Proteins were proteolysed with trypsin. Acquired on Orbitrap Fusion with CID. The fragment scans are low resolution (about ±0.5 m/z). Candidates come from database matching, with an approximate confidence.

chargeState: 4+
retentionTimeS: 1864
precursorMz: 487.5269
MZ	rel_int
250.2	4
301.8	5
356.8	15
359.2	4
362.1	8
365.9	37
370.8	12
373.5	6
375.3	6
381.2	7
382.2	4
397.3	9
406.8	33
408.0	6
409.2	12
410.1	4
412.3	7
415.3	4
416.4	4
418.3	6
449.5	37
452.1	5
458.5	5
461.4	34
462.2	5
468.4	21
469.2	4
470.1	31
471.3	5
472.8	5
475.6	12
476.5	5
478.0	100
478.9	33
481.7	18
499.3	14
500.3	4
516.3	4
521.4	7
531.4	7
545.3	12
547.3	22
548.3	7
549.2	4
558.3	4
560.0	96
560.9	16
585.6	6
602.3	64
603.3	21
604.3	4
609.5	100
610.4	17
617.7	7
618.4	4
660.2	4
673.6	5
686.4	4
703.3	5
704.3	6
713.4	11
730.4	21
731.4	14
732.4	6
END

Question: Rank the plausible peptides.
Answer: RHSKPNPMLGVQGGIVEK (very high, 99%)

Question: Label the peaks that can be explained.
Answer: 375.3 (y3); 545.3 (y5); 602.3 (y6); 730.4 (y7); 365.9 (y7^2); 381.2 (b3); 409.2 (b7^2); 560.0 (b10^2); 609.5 (b11^2); 406.8 (b11^3); 449.5 (b12^3); 468.4 (b13^3); 713.4 (y7-NH3); 603.3 (y6 iso1)

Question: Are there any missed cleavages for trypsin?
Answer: 1 (after R1).

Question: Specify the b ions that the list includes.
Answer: b3, b7, b10, b11, b12 and b13.

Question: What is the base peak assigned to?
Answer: The ion at m/z 609.5 is b11^2, corresponding to the first 11 residues (RHSKPNPMLGV), charge 2+.

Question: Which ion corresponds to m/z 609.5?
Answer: The identity of the m/z 609.5 peak is b11^2: the first 11 residues (RHSKPNPMLGV), charge 2+.